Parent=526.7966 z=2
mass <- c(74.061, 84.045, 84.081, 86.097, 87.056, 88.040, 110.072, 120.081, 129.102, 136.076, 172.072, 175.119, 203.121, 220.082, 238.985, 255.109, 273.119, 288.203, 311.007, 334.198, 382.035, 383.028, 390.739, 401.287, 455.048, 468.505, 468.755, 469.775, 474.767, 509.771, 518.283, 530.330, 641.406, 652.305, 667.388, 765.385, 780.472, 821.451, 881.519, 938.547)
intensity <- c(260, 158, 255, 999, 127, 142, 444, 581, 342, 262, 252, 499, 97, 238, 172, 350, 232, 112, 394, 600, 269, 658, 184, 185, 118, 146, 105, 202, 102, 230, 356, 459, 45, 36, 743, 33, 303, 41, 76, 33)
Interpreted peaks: 86.10 = imm L/I | 667.39 = y5 | 334.20 = y5²⁺ | 175.12 = y1 | 530.33 = y4 | 110.07 = imm H | 518.28 = parent-NH3²⁺ | 255.11 = b3-H2O | 780.47 = y6 | 74.06 = imm T | 172.07 = b2 | 273.12 = b3 | 469.78 = y8²⁺ | 401.29 = y3 | 390.74 = y6²⁺ | 84.05 = imm E-H2O | 87.06 = a1 | 288.20 = y2 | 881.52 = y7 | 652.31 = b6 | 765.39 = b7 | 938.55 = y8
Possible sequences:
* NGTLHELLR, probability 99%
Modifications: none
Calculated monoisotopic mass: 1051.5774 Da
Mass error: +1.1 ppm
Cleavages seen: 8 of 8
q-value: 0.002
From protein: Delta-1-pyrroline-5-carboxylate synthase (Aldh18a1, Q9Z110)
Species: Mus musculus
Termini: one end was not made by the enzyme

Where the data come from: Organism: Mus musculus. Experimental condition: material: nuclear extract; extract: GFP-trap immunoprecipitate. Protein digestion was performed with trypsin. MS2 spectra: HCD, acquired on Q Exactive HF-X.